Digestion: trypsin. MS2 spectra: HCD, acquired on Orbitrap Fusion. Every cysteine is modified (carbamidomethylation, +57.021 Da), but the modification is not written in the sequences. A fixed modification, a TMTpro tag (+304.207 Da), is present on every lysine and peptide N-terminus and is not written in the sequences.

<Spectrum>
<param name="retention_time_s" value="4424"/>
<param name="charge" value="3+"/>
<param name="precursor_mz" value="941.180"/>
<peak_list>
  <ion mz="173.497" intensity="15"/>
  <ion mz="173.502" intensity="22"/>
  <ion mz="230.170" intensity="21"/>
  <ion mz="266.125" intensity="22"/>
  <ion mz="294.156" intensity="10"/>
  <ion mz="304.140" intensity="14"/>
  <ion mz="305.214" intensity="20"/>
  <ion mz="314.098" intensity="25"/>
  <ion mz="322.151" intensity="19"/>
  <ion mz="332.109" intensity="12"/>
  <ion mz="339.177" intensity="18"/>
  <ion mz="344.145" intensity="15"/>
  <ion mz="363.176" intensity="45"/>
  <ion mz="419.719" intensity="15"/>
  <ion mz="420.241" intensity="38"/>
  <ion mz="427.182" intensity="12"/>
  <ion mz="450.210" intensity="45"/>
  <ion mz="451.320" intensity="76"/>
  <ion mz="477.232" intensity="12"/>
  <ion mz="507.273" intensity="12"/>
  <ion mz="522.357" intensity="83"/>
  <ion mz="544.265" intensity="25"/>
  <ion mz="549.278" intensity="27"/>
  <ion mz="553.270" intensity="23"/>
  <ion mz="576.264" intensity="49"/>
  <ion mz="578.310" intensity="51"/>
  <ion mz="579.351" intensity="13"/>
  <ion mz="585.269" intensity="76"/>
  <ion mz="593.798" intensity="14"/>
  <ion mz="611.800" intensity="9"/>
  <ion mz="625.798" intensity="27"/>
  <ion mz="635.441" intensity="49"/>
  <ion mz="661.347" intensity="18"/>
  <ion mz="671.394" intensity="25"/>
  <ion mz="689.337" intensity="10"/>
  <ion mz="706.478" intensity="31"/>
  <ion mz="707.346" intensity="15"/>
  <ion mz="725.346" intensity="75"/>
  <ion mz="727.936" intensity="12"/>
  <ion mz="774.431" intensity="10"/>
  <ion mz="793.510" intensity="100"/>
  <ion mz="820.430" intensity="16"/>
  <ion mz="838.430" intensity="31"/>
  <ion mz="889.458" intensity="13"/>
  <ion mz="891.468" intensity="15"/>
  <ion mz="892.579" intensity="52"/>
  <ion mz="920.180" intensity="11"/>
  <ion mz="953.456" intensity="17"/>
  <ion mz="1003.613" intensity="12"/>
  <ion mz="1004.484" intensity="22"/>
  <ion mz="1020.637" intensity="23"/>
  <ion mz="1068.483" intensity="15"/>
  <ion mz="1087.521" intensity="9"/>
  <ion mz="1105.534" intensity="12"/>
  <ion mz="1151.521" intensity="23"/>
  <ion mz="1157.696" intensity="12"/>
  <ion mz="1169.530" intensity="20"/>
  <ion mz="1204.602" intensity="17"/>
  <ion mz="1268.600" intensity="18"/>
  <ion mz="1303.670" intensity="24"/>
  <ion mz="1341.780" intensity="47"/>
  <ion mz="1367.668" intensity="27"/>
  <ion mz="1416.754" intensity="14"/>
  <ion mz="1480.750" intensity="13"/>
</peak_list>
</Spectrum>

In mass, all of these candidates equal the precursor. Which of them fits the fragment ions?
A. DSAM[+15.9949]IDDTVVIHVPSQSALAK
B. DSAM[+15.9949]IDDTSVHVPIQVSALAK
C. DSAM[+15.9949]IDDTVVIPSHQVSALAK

Option: C; peptide: DSAM[+15.9949]IDDTVVIPSHQVSALAK. Matched b and y ions stand at 19 for A, 15 for B and 23 for C.

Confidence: 0.99
Peak assignments:
451.320  y1
522.357  y2
635.441  y3
706.478  y4
793.510  y5
892.579  y6
1020.637  y7
1157.696  y8
579.351  y8++
1341.780  y10
671.394  y10++
727.936  y11++
420.241  b1
507.273  b2
578.310  b3
725.346  b4
838.430  b5
953.456  b6
1068.483  b7
1169.530  b8
1268.600  b9
1367.668  b10
1480.750  b11
1003.613  y7-NH3
661.347  b4-CH4SO
774.431  b5-CH4SO
889.458  b6-CH4SO
1004.484  b7-CH4SO
1105.534  b8-CH4SO
1151.521  b8-H2O
1204.602  b9-CH4SO
1303.670  b10-CH4SO
1416.754  b11-CH4SO
266.125  internal HQ
304.140  internal PSH-H2O
314.098  internal DDT-H2O
322.151  internal PSH
332.109  internal DDT
344.145  internal IDD
450.210  internal PSHQ
549.278  internal PSHQV
305.214  whole tag